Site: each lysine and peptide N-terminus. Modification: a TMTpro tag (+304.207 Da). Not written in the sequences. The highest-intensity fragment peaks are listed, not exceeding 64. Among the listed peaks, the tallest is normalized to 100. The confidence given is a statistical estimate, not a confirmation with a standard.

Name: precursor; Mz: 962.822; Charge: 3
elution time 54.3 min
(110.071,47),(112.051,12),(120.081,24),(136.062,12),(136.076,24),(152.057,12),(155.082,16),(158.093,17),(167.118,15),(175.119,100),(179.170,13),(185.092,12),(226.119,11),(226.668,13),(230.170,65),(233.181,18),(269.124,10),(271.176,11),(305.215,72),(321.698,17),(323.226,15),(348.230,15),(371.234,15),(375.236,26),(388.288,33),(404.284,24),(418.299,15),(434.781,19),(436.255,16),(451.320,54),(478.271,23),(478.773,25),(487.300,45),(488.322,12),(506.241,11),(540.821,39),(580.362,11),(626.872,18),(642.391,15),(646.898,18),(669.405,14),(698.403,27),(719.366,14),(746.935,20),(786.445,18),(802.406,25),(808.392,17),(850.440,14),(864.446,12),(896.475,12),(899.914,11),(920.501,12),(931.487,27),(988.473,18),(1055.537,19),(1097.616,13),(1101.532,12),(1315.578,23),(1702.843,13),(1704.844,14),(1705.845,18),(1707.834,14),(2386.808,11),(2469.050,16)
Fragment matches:
- y1 +R, 175.119
- y4 +TLV, 488.322
- b1 +V, 404.284
- b2 2+ +H, 271.176
- b3 +T, 642.391
- b3 2+, 321.698
- b4 2+ +V, 371.234
- y1-NH3, 158.093
- y6-H2O, 669.405
- b6-H2O 2+, 478.271
- immonium H, 110.071
- immonium Y, 136.076
- tag ion, 305.215
- b6-H2O 2+ isotope, 478.773
Candidates: {"VHTVMTLEQQDM(ox)VCYTAQTLVR": "65%", "VHTVM(ox)TLEQQDMVCYTAQTLVR": "25%"}
The site of the modification is ambiguous.
Neutral mass: 2885.444 Da

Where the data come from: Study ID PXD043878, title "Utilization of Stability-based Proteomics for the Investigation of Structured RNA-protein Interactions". Sample species: Homo sapiens. Experimental condition: strain: LNCaP; material: nuclear lysate. The peptides come from proteins digested with trypsin. Measured on Orbitrap Exploris 480 (HCD).